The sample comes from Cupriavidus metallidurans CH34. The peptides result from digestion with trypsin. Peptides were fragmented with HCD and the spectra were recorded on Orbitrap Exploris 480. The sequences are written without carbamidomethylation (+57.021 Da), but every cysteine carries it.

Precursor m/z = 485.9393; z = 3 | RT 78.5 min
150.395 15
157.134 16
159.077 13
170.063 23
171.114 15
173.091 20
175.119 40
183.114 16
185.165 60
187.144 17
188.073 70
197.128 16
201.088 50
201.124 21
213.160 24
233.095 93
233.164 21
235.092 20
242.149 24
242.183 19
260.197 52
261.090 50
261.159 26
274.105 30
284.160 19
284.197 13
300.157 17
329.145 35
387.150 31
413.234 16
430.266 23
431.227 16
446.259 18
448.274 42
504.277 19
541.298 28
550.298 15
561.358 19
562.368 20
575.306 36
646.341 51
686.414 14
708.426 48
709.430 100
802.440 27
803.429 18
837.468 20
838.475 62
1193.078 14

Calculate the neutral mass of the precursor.
The value is 1454.796 Da, the product of (m/z − 1.00728) and 3.

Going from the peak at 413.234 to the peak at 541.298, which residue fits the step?
For a gap of 128.064, the match is glutamine (Q), with residue mass 128.059.

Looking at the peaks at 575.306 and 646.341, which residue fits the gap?
The observed gap, 71.035, agrees with the residue mass of alanine (A), 71.037.

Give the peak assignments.
y2+: 260.197
y4+: 446.259
y5+: 575.306
y6+: 646.341
y8+: 802.440
b2+: 213.160
b3+: 284.197
b4+: 413.234
b5+: 541.298
a2+: 185.165
VAE internal: 300.157
AEQ internal: 329.145
AEAD internal: 387.150

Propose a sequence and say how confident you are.
1. IVAEQLGVAEADIK | 0.99
Another precursor seems to contribute: MEFLSTIK [z=2] - b2+ 261.090, y4+ 448.274, y5+ 561.358, y6+ 708.426, y7+ 837.468